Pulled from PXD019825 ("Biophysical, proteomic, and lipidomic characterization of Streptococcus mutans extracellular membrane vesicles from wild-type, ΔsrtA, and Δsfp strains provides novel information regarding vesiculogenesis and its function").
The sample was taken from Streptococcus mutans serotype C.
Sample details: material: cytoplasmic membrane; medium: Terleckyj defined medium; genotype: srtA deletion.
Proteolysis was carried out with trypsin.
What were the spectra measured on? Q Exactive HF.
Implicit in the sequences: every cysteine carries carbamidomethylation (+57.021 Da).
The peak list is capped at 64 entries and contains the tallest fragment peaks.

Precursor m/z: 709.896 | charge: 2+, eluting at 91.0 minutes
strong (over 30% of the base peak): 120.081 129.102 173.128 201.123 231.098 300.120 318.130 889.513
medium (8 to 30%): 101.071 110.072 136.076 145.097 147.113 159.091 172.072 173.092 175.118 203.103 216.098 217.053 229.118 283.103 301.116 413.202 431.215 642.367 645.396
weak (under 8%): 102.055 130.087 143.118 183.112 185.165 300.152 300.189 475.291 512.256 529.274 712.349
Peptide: TESLVPFGLNITK
Certainty: 99%
PTMs: none
Formula: C65H107N15O20
Calculated monoisotopic mass: 1417.7817 Da
Backbone bonds with an ion: 7 of 12
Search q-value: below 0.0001
From protein: Glycerol-3-phosphate acyltransferase (plsY, P59255)
Position in protein: 196-208
Protein's organism: Streptococcus mutans
Residues whose order the peaks leave open: T1-E2, P6-F7, G8-L9, N10-T12
Ion assignments: 889.513 y8+, 120.081 imm(F), 201.123 int(SL), 129.102 y1-H2O+, 300.120 b3-H2O+, 173.128 int(SL-CO), 231.098 b2+, 318.130 b3+, 203.103 a2+, 413.202 b4-H2O+, 147.113 y1+, 645.396 y6+, 642.367 int(PFGLNI), 431.215 b4+, 102.055 imm(E), 475.291 y4+, 529.274 int(PFGLN), 130.087 y1-NH3+, 183.112 int(SL-H2O)